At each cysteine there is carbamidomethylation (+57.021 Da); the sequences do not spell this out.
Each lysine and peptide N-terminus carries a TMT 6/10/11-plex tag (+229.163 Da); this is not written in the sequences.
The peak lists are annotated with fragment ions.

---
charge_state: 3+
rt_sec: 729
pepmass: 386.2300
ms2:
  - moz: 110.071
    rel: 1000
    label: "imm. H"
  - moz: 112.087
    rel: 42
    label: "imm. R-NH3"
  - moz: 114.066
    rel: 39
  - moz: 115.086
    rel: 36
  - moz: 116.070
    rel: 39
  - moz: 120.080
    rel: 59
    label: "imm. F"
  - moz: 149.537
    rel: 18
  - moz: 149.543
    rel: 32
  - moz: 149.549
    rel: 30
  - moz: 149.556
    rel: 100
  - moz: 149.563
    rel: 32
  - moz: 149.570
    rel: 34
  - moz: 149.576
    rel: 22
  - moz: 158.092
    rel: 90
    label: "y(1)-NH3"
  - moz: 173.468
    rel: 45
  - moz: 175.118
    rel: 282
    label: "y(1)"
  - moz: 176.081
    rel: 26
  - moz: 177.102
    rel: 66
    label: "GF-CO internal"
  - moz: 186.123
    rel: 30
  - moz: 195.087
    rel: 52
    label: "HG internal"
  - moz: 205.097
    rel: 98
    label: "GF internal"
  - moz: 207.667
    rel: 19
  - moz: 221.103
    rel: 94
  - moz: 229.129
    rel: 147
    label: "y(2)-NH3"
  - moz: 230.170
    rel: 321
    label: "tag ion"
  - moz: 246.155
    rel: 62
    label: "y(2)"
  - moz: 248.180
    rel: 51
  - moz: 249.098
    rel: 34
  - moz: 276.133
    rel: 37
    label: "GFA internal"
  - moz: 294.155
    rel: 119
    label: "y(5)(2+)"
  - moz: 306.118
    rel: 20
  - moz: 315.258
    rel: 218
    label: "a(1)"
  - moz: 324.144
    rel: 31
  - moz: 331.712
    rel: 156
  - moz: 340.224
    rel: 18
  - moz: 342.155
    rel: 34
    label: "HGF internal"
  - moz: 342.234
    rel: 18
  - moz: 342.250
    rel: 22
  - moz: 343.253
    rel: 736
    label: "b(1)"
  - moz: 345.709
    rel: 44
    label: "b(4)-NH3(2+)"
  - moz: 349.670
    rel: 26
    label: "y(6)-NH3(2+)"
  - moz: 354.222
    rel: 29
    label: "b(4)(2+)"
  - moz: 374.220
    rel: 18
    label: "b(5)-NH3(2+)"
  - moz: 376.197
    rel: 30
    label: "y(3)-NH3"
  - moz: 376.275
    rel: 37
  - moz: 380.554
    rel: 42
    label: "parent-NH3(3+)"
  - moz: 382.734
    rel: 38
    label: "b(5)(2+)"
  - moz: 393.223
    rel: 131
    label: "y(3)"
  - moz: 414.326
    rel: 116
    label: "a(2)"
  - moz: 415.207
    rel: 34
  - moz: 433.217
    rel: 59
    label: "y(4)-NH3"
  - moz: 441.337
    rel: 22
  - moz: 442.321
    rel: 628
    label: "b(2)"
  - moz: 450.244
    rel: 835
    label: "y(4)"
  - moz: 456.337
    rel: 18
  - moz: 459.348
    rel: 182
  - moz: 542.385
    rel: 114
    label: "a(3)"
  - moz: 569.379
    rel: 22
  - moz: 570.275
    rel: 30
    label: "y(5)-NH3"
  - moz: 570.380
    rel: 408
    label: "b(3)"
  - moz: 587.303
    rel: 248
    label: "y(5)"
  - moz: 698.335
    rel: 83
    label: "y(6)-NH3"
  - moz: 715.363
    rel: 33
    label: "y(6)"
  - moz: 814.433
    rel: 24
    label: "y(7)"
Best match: LVQHGFAR
Est. probability: 99%
PTMs: only the fixed ones
Calculated mass: 1155.6716 Da
Precursor mass error: -2.9 ppm
Share of listed intensity explained: 83%
Bond coverage: 7 of 7
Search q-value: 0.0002
Source protein: Glucose-6-phosphate 1-epimerase (CTHT_0058850, G0SCY8)
Neutral mass: 1155.668 Da
Order taken from the database: none

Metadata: Sampled organism(s): Thermochaetoides thermophila. Conditions of this sample: strain: CGMCC 3.17990; material: mycelium; medium: CCM medium; time: 3 days growth; temperature: 30, 50 and 55 °C mixed in one TMT set; fraction: 10. Proteins were subjected to digestion with trypsin. Acquisition: HCD on Q Exactive Plus.